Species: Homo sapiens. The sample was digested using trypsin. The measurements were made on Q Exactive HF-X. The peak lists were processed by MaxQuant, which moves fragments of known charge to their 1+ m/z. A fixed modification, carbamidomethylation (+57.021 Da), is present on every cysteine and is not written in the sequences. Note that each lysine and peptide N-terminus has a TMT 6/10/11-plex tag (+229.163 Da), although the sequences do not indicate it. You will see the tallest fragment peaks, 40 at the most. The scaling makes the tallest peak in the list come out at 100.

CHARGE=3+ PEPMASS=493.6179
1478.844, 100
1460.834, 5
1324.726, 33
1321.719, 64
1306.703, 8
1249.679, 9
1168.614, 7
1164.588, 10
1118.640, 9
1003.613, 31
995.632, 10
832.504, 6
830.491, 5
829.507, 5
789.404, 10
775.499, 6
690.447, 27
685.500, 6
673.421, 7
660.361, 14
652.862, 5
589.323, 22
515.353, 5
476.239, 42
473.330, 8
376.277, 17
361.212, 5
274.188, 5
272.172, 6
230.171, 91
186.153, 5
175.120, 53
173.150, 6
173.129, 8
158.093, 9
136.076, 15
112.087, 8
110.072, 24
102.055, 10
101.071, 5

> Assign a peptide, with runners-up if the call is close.
MDLAESAKR (99%)

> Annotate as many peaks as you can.
1478.844,parent
230.171,tag ion
175.120,y1
476.239,b2
1003.613,y7
690.447,y4
589.323,b3
660.361,b4
102.055,imm. E
789.404,b5
1118.640,y8
158.093,y1-17
112.087,imm. R-17
673.421,y4-17
361.212,b1
515.353,y2-17

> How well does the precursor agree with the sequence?
m/z calculated: 493.6182. Resulting error: -0.7 ppm.

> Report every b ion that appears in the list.
b1, b2, b3, b4 and b5.